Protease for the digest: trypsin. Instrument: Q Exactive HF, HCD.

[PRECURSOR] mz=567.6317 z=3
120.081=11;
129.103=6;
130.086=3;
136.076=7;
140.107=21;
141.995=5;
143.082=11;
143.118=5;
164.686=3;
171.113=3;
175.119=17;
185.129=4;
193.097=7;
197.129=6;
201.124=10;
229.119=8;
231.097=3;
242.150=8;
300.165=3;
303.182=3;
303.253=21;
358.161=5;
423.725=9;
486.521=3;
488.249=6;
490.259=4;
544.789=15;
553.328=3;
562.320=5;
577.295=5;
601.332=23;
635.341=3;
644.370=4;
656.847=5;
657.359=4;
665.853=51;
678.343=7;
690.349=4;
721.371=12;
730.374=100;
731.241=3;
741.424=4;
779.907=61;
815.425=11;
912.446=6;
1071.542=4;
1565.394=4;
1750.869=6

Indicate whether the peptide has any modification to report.
No reportable modification.

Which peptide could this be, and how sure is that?
- AAVEELLERAESVER: 0.99

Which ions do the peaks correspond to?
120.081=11 [unassigned];
129.103=6 [unassigned];
130.086=3 [unassigned];
136.076=7 [unassigned];
140.107=21 [unassigned];
141.995=5 [unassigned];
143.082=11 [b2+];
143.118=5 [internal AV-CO];
164.686=3 [unassigned];
171.113=3 [internal AV];
175.119=17 [y1+];
185.129=4 [unassigned];
193.097=7 [unassigned];
197.129=6 [unassigned];
201.124=10 [internal VE-CO];
229.119=8 [internal VE];
231.097=3 [unassigned];
242.150=8 [b3+];
300.165=3 [unassigned];
303.182=3 [unassigned];
303.253=21 [unassigned];
358.161=5 [internal VEE];
423.725=9 [y7++];
486.521=3 [unassigned];
488.249=6 [y8++];
490.259=4 [y4+];
544.789=15 [y9++];
553.328=3 [unassigned];
562.320=5 [unassigned];
577.295=5 [unassigned];
601.332=23 [y10++];
635.341=3 [unassigned];
644.370=4 [unassigned];
656.847=5 [y11-H2O++];
657.359=4 [unassigned];
665.853=51 [y11++];
678.343=7 [unassigned];
690.349=4 [y6+];
721.371=12 [y12-H2O++];
730.374=100 [y12++];
731.241=3 [unassigned];
741.424=4 [unassigned];
779.907=61 [y13++];
815.425=11 [y14++];
912.446=6 [unassigned];
1071.542=4 [y9-NH3+];
1565.394=4 [unassigned];
1750.869=6 [unassigned]